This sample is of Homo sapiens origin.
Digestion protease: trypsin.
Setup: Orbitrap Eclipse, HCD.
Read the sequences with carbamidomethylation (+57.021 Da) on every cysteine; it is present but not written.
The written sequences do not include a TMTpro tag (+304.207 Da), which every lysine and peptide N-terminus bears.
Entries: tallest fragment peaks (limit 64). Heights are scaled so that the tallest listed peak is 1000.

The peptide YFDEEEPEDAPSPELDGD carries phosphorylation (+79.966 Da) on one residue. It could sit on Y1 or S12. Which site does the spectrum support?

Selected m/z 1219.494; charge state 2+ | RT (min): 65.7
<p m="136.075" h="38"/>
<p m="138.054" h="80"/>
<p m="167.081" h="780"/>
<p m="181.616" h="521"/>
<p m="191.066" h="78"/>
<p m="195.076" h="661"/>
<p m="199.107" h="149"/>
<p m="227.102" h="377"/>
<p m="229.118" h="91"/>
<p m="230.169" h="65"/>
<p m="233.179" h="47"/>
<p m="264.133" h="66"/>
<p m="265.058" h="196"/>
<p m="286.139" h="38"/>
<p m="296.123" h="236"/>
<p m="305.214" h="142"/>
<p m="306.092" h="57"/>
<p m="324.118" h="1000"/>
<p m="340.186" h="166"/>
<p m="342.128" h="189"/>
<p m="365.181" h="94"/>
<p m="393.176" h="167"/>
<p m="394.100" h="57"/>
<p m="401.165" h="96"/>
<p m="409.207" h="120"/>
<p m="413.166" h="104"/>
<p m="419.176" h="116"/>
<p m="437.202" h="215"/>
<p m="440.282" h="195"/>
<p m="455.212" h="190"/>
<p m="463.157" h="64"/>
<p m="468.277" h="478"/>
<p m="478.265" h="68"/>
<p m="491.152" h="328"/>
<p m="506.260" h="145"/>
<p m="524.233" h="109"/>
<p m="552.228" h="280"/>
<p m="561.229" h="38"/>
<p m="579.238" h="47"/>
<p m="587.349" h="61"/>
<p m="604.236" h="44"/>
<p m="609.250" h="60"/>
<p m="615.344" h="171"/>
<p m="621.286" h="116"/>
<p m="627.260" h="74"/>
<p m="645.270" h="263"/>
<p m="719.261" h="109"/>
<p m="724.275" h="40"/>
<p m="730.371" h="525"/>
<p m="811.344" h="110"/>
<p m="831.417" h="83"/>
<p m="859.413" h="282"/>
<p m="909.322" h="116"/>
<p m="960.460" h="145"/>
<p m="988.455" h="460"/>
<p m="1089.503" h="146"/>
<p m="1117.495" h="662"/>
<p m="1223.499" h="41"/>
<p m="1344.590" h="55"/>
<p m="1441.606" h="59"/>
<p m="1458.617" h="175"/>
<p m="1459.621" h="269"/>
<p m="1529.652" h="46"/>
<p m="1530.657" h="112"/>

Site = S12; peptide = YFDEEEPEDAPS(+79.97)PELDGD. Localization to S12 is in line with b1 at 468.277, b3 at 730.371 and b6 at 1117.495; localization to Y1 is not.

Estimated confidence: almost certain
Fragment annotation: 324.12 = int. PED-H2O, 1117.50 = b6, 730.37 = b3, 468.28 = b1, 988.46 = b5, 491.15 = int. PS(+79.97)PE, 859.41 = b4, 1459.62 = b9 M+1, 645.27 = y6, 440.28 = a1, 455.21 = int. PELD, 342.13 = int. PED, 1458.62 = b9, 615.34 = b2, 340.19 = int. PEL, 1089.50 = a6, 960.46 = a5, 305.21 = intact tag, 909.32 = y8, 419.18 = y4, 811.34 = y8-H3PO4, 719.26 = int. PS(+79.97)PELD, 413.17 = int. PEDA, 401.17 = y4-H2O, 831.42 = a4, 191.07 = y2, 627.26 = y6-H2O, 587.35 = a2, 394.10 = int. S(+79.97)PE, 306.09 = y3, 1529.65 = b10, 604.24 = int. PS(+79.97)PEL, 1223.50 = y12-H3PO4, 286.14 = int. LDG, 136.08 = imm. Y